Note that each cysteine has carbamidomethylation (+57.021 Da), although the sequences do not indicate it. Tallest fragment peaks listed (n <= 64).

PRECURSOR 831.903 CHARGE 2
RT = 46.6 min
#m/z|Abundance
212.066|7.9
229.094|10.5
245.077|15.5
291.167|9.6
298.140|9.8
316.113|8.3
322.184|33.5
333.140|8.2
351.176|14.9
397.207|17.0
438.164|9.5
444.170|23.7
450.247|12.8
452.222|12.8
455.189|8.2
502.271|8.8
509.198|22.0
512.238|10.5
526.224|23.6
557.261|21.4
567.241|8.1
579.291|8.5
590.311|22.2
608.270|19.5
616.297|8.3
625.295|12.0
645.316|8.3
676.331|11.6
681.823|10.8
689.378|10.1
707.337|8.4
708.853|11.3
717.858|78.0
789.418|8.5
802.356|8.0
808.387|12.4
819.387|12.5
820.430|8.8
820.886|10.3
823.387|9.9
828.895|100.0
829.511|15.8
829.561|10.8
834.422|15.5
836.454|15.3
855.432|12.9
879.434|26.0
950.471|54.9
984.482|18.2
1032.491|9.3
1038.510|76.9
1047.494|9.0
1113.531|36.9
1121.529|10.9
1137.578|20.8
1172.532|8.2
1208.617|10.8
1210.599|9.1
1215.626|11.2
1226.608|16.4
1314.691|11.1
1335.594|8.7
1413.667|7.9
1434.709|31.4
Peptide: NNPEAVSDFVGLESGK 0.99
Mods: none | Formula: C71H111N19O27 | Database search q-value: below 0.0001 | Neutral mass: 1661.791 Da
Peak identities:
- y3, 291.17
- y6, 590.31
- y7, 689.38
- y8, 836.45
- y10, 1038.51
- y11, 1137.58
- y12, 1208.62
- y14, 1434.71
- y14++, 717.86
- b2, 229.09
- b4, 455.19
- b5, 526.22
- b6, 625.30
- y14-H2O++, 708.85
- b2-NH3, 212.07
- b4-NH3, 438.16
- b5-NH3, 509.20
- b6-NH3, 608.27
- prec-NH3++, 823.39
- int(PEA), 298.14
- int(PEAV), 397.21

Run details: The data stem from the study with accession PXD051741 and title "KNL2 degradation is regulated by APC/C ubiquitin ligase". Sample from Arabidopsis thaliana. Experimental condition: extract: IgG bead affinity purification, in-gel tryptic digest. The protein sample was treated with trypsin for digestion. Run on maXis.